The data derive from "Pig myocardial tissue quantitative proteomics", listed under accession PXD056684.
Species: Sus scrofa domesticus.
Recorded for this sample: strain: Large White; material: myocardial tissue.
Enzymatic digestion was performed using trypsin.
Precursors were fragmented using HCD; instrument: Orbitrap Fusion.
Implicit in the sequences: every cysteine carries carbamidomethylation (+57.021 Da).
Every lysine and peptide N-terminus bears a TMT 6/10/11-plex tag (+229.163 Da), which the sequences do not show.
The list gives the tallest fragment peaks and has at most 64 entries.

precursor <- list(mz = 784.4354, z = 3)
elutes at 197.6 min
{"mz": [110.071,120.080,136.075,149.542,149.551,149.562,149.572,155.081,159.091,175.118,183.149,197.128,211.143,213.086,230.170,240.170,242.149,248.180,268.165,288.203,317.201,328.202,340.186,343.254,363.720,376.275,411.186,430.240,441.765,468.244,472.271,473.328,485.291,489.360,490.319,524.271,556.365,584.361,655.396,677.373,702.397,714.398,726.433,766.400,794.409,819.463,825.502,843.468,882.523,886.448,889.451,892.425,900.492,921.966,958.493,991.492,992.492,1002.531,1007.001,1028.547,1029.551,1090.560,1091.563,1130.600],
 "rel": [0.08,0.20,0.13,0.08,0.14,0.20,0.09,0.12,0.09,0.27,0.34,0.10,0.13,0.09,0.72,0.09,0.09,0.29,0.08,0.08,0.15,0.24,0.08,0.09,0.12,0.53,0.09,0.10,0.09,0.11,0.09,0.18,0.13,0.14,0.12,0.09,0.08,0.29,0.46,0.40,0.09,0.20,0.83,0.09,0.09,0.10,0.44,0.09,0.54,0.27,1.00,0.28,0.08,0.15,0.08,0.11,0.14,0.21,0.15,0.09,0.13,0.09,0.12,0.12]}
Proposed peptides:
  SPAVAAVGPIEQLPDFNQIR - firm
Elemental formula: C103[13C]4H172N27[15N]O31 | Calculated mass: 2350.2848 Da | Matched intensity: 56% | Bonds covered: 13 of 19 | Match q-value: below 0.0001
Peak assignments:
mz,ion
175.118,y1
288.203,y2
677.373,y5
889.451,y7
1002.531,y8
1130.600,y9
317.201,b1
485.291,b3
584.361,b4
655.396,b5
726.433,b6
825.502,b7
882.523,b8
556.365,a4
155.081,int GP
183.149,int PI-CO
211.143,int PI
213.086,int PD
242.149,int QL
268.165,int PAV
340.186,int PIE
468.244,int PIEQ
120.080,F immonium
230.170,cleaved tag